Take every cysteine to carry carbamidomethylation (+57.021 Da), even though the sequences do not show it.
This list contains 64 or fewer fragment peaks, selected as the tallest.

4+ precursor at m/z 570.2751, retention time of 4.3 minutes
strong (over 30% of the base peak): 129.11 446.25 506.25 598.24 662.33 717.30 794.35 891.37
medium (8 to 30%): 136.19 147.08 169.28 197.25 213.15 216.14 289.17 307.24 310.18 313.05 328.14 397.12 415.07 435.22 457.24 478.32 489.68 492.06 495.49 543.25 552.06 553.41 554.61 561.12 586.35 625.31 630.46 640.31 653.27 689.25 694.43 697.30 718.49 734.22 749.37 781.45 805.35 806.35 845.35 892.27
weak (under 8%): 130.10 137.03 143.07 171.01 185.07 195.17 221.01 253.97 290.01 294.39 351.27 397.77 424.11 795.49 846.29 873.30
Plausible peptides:
- RPM[+15.9949]GQMKPDDSKPPVYGACK: 80%
- RPMGQM[+15.9949]KPDDSKPPVYGACK: 20%
The doubt is over which residue is modified.
Ions assigned, assuming the first: 147.08 y1, 307.24 y2, 435.22 y4, 598.24 y5, 697.30 y6, 794.35 y7, 397.77 y7^2+, 891.37 y8, 781.45 y14^2+, 586.35 b5, 845.35 b7, 630.46 b11^2+, 694.43 b12^2+, 129.11 a1 or y1-18, 446.25 y12^3+ or y8^2+, 717.30 b6 or y13^2+, 136.19 Y immonium, 795.49 y7 13C, 846.29 b7 13C, 892.27 y8 13C

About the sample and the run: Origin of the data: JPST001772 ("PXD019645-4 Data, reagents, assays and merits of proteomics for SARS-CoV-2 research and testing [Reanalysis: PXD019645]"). Enzyme used for proteolysis: trypsin. The peptides were measured on Orbitrap Fusion Lumos. MS2 resolution: low (0.5 m/z tolerance).